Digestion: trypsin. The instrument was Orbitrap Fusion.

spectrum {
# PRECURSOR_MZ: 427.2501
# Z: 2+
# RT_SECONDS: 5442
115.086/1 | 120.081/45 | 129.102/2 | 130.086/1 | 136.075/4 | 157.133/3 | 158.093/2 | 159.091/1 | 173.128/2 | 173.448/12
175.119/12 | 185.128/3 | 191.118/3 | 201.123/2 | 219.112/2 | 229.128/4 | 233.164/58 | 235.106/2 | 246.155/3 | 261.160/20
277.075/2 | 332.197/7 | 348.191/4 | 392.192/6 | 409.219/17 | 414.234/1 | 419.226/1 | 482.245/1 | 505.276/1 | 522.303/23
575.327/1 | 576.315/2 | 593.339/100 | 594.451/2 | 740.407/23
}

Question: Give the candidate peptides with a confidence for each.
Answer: LFALYAR
ID confidence: 0.99

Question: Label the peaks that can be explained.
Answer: 120.08 imm(F); 136.08 imm(Y); 157.13 internal-AL-28; 158.09 y1-17; 175.12 y1; 185.13 internal-AL; 191.12 internal-FA-28; 219.11 internal-FA; 229.13 y2-17; 233.16 a2; 235.11 internal-YA; 246.16 y2; 261.16 b2; 332.20 b3; 348.19 internal-ALY; 392.19 y3-17; 409.22 y3; 419.23 internal-ALYA; 505.28 y4-17; 522.30 y4; 576.32 y5-17; 593.34 y5; 740.41 y6

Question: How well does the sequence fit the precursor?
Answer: The theoretical m/z is 427.2502, which gives an error of -0.1 ppm.

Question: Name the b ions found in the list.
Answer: b2 and b3.